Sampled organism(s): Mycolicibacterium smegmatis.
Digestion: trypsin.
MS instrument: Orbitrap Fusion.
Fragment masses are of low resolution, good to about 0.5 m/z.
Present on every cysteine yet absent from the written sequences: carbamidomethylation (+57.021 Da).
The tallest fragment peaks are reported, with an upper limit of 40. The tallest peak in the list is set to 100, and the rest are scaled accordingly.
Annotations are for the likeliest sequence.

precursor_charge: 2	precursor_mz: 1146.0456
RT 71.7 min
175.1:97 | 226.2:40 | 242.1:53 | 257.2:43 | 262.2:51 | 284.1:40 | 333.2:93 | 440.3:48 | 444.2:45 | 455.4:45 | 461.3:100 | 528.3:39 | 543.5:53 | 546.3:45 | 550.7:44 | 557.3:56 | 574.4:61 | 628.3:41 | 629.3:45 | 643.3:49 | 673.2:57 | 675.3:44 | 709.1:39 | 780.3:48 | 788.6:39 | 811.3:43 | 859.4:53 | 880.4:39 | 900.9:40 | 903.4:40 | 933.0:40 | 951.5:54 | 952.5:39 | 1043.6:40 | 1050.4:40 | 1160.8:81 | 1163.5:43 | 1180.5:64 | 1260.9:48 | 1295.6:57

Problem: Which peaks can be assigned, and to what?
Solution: y1 at 175.1 | y5 at 675.3 | y7 at 951.5 | y10 at 1180.5 | y11 at 1295.6 | b3 at 333.2 | b4 at 461.3 | b5 at 574.4 | b8 at 859.4 | b4-NH3 at 444.2 | b5-NH3 at 557.3 | a5 at 546.3 | y7 iso1 at 952.5

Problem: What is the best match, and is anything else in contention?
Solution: FGQQIVVSHDGGDYLNWEAR - 99%

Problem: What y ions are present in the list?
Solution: y1, y5, y7, y10 and y11.